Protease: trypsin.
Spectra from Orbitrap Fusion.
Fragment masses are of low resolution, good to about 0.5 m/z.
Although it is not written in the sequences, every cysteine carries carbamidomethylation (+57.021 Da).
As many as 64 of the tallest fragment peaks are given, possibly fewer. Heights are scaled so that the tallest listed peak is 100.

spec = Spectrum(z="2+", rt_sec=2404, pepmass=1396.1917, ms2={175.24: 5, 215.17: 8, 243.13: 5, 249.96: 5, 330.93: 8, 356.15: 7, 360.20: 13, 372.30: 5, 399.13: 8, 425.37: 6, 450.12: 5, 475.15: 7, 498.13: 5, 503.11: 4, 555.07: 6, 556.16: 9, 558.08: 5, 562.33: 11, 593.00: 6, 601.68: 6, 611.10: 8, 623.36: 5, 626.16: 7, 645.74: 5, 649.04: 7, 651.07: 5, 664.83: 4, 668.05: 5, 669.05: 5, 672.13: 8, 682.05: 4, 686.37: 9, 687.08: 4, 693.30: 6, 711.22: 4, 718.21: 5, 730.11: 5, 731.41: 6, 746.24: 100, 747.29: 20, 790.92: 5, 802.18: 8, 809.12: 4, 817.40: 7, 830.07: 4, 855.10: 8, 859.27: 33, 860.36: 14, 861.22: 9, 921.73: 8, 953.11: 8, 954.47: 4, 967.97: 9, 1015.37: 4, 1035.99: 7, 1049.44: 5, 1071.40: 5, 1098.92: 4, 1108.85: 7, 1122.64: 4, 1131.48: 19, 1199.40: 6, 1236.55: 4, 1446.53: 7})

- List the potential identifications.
  1. NQESNLVSYLTDLDQLVIPSSDANR, secure, 99%

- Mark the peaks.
  175.24 y1, 360.20 y3, 475.15 y4, 562.33 y5, 746.24 y7, 859.27 y8, 1071.40 y10, 243.13 b2, 372.30 b3, 686.37 b6, 555.07 b5-H2O, 556.16 b5-NH3, 1131.48 b10-NH3, 215.17 a2, 747.29 y7 iso1, 860.36 y8 iso1

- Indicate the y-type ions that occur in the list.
  y1, y3, y4, y5, y7, y8 and y10.

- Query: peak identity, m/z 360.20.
  The peak at m/z 360.20 belongs to y3, i.e. the last 3 residues (ANR), charge 1+.

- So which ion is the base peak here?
  m/z 746.24 is labelled y7, which refers to the last 7 residues (PSSDANR), charge 1+.

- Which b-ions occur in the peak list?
  b2, b3 and b6.